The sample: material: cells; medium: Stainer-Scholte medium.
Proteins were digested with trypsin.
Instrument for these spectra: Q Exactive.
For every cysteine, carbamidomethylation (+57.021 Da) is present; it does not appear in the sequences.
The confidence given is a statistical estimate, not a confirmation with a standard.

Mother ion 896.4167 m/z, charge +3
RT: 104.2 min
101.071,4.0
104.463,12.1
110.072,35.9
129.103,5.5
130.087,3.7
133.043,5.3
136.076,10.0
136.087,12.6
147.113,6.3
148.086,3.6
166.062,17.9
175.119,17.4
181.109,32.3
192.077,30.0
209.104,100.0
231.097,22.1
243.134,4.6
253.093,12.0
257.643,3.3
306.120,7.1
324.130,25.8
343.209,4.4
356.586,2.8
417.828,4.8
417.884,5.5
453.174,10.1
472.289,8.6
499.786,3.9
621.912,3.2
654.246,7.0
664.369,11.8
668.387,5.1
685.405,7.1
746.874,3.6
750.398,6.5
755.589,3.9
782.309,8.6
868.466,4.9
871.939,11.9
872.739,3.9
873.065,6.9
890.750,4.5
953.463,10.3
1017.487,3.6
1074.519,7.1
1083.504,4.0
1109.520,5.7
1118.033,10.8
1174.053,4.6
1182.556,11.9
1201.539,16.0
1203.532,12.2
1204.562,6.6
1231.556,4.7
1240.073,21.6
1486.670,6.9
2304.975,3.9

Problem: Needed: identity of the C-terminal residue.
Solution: Arginine, R.

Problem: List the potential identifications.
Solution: AHDESNQYNEGDTVEIAEGRPISR
Assignment confidence: very high

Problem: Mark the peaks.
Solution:
209.104: b2
110.072: immonium H
181.109: a2
324.130: b3
1240.073: y22(2+)
175.119: y1
253.093: internal HD
871.939: y16(2+)
1182.556: y21(2+)
664.369: y12(2+)
1118.033: y20(2+)
953.463: y17(2+)
453.174: b4
136.076: immonium Y
472.289: y4
782.309: b7
306.120: b3-H2O
685.405: y6
1074.519: y19(2+)
654.246: b6
750.398: y14(2+)
1109.520: y20-NH3(2+)
668.387: y6-NH3
868.466: y8-NH3
1231.556: y22-NH3(2+)
243.134: internal EI
1174.053: y21-NH3(2+)
890.750: precursor-NH3(3+)
343.209: y6(2+)
101.071: immonium Q
499.786: y9(2+)
872.739: y23(3+)
1017.487: y18(2+)